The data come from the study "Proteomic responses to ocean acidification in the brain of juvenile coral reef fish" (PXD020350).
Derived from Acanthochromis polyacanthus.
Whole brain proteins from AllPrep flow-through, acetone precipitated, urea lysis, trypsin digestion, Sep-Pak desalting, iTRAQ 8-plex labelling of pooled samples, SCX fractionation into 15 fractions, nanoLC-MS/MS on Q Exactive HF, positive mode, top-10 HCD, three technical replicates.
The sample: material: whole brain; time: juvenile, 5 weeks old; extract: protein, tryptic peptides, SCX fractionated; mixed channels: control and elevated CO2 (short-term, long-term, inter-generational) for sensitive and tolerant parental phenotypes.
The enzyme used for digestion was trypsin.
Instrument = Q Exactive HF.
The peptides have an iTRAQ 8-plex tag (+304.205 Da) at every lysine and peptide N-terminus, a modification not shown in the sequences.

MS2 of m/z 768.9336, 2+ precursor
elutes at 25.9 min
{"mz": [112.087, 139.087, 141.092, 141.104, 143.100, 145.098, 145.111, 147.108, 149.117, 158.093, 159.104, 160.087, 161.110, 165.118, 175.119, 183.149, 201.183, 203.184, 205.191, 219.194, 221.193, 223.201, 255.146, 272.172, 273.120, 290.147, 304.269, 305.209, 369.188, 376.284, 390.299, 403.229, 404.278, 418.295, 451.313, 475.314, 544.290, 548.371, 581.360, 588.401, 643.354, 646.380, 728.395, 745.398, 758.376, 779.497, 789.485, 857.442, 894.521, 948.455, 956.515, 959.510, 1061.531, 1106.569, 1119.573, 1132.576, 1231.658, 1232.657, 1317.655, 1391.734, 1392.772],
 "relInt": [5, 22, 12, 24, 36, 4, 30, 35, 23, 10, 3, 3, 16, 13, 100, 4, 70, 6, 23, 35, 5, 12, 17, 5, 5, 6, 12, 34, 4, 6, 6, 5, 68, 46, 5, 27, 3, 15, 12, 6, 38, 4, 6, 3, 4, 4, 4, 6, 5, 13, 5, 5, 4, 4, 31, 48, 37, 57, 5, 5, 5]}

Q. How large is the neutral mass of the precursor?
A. (m/z − 1.00728) × 2 = 1535.853 Da.

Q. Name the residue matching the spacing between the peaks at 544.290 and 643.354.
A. gap=99.064; residue=valine (V); residue mass=99.068

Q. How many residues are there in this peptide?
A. Its length is 11 residues.

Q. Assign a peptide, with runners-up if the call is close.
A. IYVVDVGTNPR
How sure: 99%

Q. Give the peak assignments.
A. y1 (175.119), b1 (418.295), y6 (643.354), y10 (1119.573), y2-NH3 (255.146), b2 (581.360), y1-NH3 (158.093), a1 (390.299), y8 (857.442), y2 (272.172), Imm-R-NH3 (112.087), y9 (956.515), b5 (894.521), internal GTN (273.120), y7 (758.376), y3-NH3 (369.188), b4 (779.497), y5 (544.290)

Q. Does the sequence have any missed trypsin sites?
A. Count: 0.

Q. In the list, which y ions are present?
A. y1, y2, y5, y6, y7, y8, y9 and y10.

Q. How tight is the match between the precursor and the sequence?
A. Calculated m/z: 768.9380; error: -5.7 ppm.